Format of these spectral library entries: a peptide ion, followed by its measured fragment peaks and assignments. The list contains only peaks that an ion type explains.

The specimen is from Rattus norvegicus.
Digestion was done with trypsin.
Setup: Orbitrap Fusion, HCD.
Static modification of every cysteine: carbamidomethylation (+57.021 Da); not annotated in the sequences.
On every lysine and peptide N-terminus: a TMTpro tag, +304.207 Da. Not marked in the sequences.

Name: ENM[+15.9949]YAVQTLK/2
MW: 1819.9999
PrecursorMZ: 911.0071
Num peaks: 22
305.215 45 tag ion
406.262 15 a_1
434.257 34 b_1
451.320 100 y_1
520.306 13 a_2
548.300 28 b_2
564.404 25 y_2
631.337 14 b_3-CH4SO
665.452 41 y_3
695.337 7 b_3
776.487 10 y_4-NH3
793.510 22 y_4
794.400 17 b_4-CH4SO
858.399 7 b_4
859.402 8 b_4 isotope
865.439 20 b_5-CH4SO
866.441 21 b_5-CH4SO isotope
892.578 11 y_5
893.582 11 y_5 isotope
929.435 11 b_5
964.505 19 b_6-CH4SO
1092.564 10 b_7-CH4SO
How sure: firm

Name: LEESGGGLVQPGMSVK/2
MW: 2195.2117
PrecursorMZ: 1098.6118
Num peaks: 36
228.135 3 int VQ
305.214 26 tag ion
373.154 3 int PGMS
390.303 18 a_1
418.298 34 b_1
451.320 73 y_1
519.346 5 a_2
547.341 23 b_2
550.388 19 y_2
637.419 29 y_3
648.388 7 a_3
676.383 27 b_3
735.420 3 a_4
763.415 12 b_4
768.460 5 y_4
820.436 8 b_5
825.482 9 y_5
877.459 8 b_6
904.523 6 y_6-H2O
906.485 3 a_7
922.534 100 y_6
934.480 37 b_7
1019.569 17 a_8
1032.581 11 y_7-H2O
1033.568 15 y_7-NH3
1047.563 43 b_8
1050.593 7 y_7
1118.637 4 a_9
1128.621 2 b_9-H2O
1146.631 38 b_9
1149.661 3 y_8
1246.697 4 a_10
1256.682 3 b_10-H2O
1274.689 36 b_10
1428.771 3 b_12
1433.807 3 y_12
How sure: firm

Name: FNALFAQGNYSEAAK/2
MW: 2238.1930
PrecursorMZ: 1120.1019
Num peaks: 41
120.081 5 Imm-F
136.076 3 Imm-Y
200.103 3 int AQ
299.171 4 int NAL
305.214 43 tag ion
347.172 2 int FAQ
424.288 26 a_1
451.320 78 y_1
452.283 44 b_1
522.357 49 y_2
538.331 8 a_2
566.326 65 b_2
593.394 46 y_3
609.368 37 a_3
637.363 99 b_3
704.426 4 y_4-H2O
733.420 5 b_4-NH3
750.447 100 b_4
809.469 26 y_5
869.520 18 a_5
880.488 3 b_5-NH3
897.515 56 b_5
940.558 3 a_6
954.525 3 y_6-H2O
968.552 34 b_6
972.531 19 y_6
1068.615 4 a_7
1086.575 8 y_7
1096.610 19 b_7
1111.595 4 p-NH3^2+
1143.595 27 y_8
1153.632 8 b_8
1254.628 6 y_9-NH3
1267.674 10 b_9
1271.655 9 y_9
1342.692 15 y_10
1430.734 4 b_10
1489.762 10 y_11
1646.816 3 b_12
1717.849 4 b_13
1788.896 3 b_14
How sure: firm

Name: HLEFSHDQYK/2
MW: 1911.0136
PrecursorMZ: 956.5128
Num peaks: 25
305.214 80 tag ion
414.278 42 a_1
442.272 100 b_1
451.319 64 y_1
555.356 48 b_2
585.795 9 b_7^2+
614.381 27 y_2
656.406 15 a_3
684.398 48 b_3
725.415 9 y_3-NH3
742.440 30 y_3
803.471 16 a_4
831.465 26 b_4
857.466 21 y_4
900.484 12 b_5-H2O
918.497 17 b_5
994.525 23 y_5
1027.565 9 a_6
1055.559 12 b_6
1081.556 16 y_6
1170.581 38 b_7
1228.625 13 y_7
1298.649 9 b_8
1357.661 11 y_8
1470.748 12 y_9
How sure: firm

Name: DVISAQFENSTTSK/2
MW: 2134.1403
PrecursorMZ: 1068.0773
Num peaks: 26
305.214 27 tag ion
392.248 5 a_1
420.241 100 b_1
451.320 46 y_1
491.315 19 a_2
519.310 56 b_2
538.352 29 y_2
604.398 13 a_3
632.394 64 b_3
639.400 24 y_3
701.415 8 b_4-H2O
719.426 35 b_4
740.446 19 y_4
772.453 8 b_5-H2O
790.463 23 b_5
827.480 13 y_5
918.521 28 b_6
941.521 22 y_6
1059.568 5 p-NH3^2+
1065.591 14 b_7
1070.568 10 y_7
1217.631 11 y_8
1308.677 10 b_9
1328.672 6 y_9-NH3
1416.736 7 y_10
1503.763 16 y_11
How sure: firm

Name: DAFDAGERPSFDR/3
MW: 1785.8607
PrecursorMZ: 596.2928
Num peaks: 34
120.081 18 Imm-F
157.108 3 y_1-H2O
158.092 10 y_1-NH3
159.076 4 int DA-CO
175.119 87 y_1
187.071 6 int DA
263.103 6 int FD
273.119 4 y_2-NH3
305.214 5 tag ion
311.153 4 y_5^2+
334.140 3 int AFD
380.690 4 y_6-NH3^2+
389.204 11 y_6^2+
414.210 6 int AGER
420.241 17 b_1
447.187 6 int PSFD
482.236 3 y_8^2+
491.278 20 b_2
508.749 4 y_9-H2O^2+
517.754 100 y_9^2+
524.246 5 y_4
603.288 7 y_5-H2O
604.272 5 y_5-NH3
621.299 49 y_5
638.347 9 b_3
675.316 3 y_12-H2O^2+
684.320 36 y_12^2+
753.373 26 b_4
760.374 6 y_6-NH3
806.878 5 b_12^2+
946.437 10 y_8-NH3
1017.475 9 y_9-NH3
1132.502 7 y_10-NH3
1350.604 3 y_12-NH3
How sure: firm